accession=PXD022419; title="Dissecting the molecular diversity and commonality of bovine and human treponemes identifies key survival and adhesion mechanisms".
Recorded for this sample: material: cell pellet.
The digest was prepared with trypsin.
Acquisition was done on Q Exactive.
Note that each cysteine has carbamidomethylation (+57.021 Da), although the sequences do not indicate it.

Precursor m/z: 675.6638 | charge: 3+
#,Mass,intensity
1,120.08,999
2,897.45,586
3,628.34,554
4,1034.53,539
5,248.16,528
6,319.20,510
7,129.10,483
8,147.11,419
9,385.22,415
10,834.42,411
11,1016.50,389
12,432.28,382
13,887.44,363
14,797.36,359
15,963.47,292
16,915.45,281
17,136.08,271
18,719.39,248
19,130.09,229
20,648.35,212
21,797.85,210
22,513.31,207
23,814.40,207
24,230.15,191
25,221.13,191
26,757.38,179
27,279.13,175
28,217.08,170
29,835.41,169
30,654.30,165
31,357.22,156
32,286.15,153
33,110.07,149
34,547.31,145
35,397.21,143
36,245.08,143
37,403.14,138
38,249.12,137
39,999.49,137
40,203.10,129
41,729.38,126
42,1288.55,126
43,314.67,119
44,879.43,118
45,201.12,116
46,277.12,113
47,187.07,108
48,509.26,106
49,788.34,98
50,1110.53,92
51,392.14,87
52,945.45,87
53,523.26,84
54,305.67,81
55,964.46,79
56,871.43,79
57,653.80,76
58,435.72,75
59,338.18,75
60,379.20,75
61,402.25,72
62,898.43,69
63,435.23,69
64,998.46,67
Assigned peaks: y1 +K = 147.11 | y2 +T = 248.16 | y3 +A = 319.20 | y4 +I = 432.28 | y5 +D = 547.31 | y6 +T = 648.35 | y7 +A = 719.39 | y8 +D = 834.42 | y9 +E = 963.47 | y10 +F = 1110.53 | b2 +RE = 286.15 | b3 +V = 385.22 | b4 +K = 513.31 | b5 +D = 628.34 | b5++ = 314.67 | b6 +E = 757.38 | b6++ = 379.20 | b7 +G = 814.40 | b8 +T = 915.45 | b11++ +FED = 653.80 | b14++ +ATD = 797.36 | y1-H2O = 129.10 | y1-NH3 = 130.09 | y2-H2O = 230.15 | y9-H2O = 945.45 | b5-H2O++ = 305.67 | b8-H2O = 897.45 | b8-NH3 = 898.43 | b9-NH3++ = 523.26 | b14-H2O++ = 788.34 | a3 = 357.22 | a6 = 729.38 | int(EG) = 187.07 | int(TD) = 217.08 | int(TF-CO) = 221.13 | int(DE) = 245.08 | int(TF) = 249.12 | int(FE) = 277.12 | int(FED) = 392.14 | int(DEGT) = 403.14 | F immonium = 120.08
Proposed sequence: REVKDEGTFEDATDIATK
Match probability: 99%
Other contenders: n/a
PTMs: none | Elemental formula: C85H137N23O34 | Theoretical neutral mass: 2023.9698 Da | Explained intensity: 73% | Backbone bonds with an ion: 16 of 17 | Source protein: Lipoprotein (HMPREF9195_01444, A0AA87NQL0) | Residues: 457-474